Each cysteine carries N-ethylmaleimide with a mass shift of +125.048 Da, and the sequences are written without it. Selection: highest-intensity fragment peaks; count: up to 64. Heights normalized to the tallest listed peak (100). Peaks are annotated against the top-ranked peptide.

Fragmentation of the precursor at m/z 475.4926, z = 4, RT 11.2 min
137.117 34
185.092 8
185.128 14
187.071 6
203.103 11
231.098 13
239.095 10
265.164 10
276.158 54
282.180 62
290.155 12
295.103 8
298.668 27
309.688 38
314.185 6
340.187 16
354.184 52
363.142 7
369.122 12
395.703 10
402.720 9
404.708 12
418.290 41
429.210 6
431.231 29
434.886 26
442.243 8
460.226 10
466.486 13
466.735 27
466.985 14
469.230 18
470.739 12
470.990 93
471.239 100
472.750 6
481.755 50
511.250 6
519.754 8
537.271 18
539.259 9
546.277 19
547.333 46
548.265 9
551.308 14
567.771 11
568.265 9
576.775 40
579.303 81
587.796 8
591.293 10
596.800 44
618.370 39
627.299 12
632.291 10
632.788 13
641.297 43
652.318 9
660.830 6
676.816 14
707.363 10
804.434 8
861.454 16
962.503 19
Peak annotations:
  185.13 y1+
  187.07 int GE
  203.10 int TE-CO
  231.10 int TE
  265.16 y4-H2O++
  282.18 y2+
  290.16 b4++
  309.69 y5++
  314.19 b2+
  354.18 b5++
  395.70 b6-H2O++
  402.72 y7++
  404.71 b6++
  418.29 y3+
  431.23 y8++
  442.24 b3+
  460.23 b7-H2O++
  469.23 b7++
  470.99 precursor-H2O++++
  471.24 precursor-NH3++++
  472.75 y9-H2O++
  481.76 y9++
  519.75 b8++
  537.27 y10-H2O++
  539.26 b9-H2O++
  546.28 y10++
  547.33 y4+
  548.27 b9++
  551.31 a4+
  567.77 b10-H2O++
  568.27 b10-NH3++
  576.78 b10++
  579.30 b4+
  587.80 y11-H2O++
  596.80 y11++
  618.37 y5+
  632.29 b11-H2O++
  632.79 b11-NH3++
  641.30 b11++
  652.32 y12-NH3++
  660.83 y12++
  676.82 b12++
  707.36 b5+
  804.43 y7+
  861.45 y8+
  962.50 y9+
Candidate sequences:
  FR(+10.01)QHQTETGGEAEK(+8.01)PR(+10.01)	99%
PTMs: a heavy SILAC label on R2, a heavy SILAC label on K14 and a heavy SILAC label on R16
Precursor error: +1.3 ppm
Intensity explained: 79%
Bonds covered: 14 of 15
Observed mass: 1897.941 Da
Order taken from the database: F1-R2

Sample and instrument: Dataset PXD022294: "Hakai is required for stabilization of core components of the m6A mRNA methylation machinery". Taxonomy: Drosophila melanogaster. The peptides come from proteins digested with trypsin. How were the spectra acquired? On Q Exactive Plus, using HCD.